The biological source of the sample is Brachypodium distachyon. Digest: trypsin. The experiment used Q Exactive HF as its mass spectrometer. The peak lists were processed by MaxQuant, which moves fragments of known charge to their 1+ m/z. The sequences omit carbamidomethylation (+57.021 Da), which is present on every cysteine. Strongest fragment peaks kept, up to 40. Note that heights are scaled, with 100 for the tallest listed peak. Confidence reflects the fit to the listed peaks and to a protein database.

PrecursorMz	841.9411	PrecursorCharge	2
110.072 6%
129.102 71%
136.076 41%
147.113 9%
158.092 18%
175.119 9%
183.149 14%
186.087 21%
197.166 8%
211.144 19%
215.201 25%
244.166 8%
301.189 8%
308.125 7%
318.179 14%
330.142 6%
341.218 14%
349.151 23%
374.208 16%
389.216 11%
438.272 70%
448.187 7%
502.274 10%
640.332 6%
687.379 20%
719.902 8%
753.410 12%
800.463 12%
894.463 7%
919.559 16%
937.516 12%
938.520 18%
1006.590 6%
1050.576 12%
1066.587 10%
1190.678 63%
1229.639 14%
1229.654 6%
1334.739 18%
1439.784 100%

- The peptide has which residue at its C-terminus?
  It is lysine (K).

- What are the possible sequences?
  NAYGSPSSPLLSAPPPK, secure

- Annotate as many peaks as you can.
  147.113 is y1; 244.166 is y2; 341.218 is y3; 438.272 is y4; 919.559 is y9; 1006.590 is y10; 1190.678 is y12; 1334.739 is y14; 186.087 is b2; 349.151 is b3; 129.102 is y1-H2O; 158.092 is a2; 308.125 is int. YGS; 136.076 is Imm-Y

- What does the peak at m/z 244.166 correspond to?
  The peak at m/z 244.166 is assigned to y2, which represents the last 2 residues (PK), charge 1+.